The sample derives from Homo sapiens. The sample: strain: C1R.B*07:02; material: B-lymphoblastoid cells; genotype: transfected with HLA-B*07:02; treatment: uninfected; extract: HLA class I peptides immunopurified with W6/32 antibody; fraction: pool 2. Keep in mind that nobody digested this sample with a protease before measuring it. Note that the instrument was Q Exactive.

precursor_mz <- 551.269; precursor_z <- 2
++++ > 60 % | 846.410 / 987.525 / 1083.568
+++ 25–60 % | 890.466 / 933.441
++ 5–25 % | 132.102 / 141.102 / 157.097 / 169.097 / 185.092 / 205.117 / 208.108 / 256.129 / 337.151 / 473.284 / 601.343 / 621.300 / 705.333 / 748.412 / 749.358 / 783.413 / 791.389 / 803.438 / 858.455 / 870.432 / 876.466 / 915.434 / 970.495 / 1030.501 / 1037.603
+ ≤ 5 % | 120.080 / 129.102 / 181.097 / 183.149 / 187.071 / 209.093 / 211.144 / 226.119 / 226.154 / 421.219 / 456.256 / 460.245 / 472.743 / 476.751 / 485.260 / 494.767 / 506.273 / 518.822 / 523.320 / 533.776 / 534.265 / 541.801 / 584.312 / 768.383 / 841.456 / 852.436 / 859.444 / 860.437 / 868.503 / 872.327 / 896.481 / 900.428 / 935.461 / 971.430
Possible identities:
  APSPQDRPSF, probability 0.99
Mods: none
Calculated monoisotopic mass: 1100.5251 Da
Cleavages seen: 6 of 9
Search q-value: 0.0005
Organism: Homo sapiens
Labelled peaks: 506.273 is y(4) | 621.300 is y(5) | 749.358 is y(6) | 846.410 is y(7) | 933.441 is y(8) | 1030.501 is y(9) | 169.097 is b(2) | 256.129 is b(3) | 915.434 is y(8)-H2O | 141.102 is a(2) | 120.080 is immonium F
Likely also present: QPQFQRQGL, 2+, precursor 551.29. Ions: 132.102 is y(1) | 226.119 is b(2) | 473.284 is y(4) | 601.343 is y(5) | 748.412 is y(6) | 876.466 is y(7)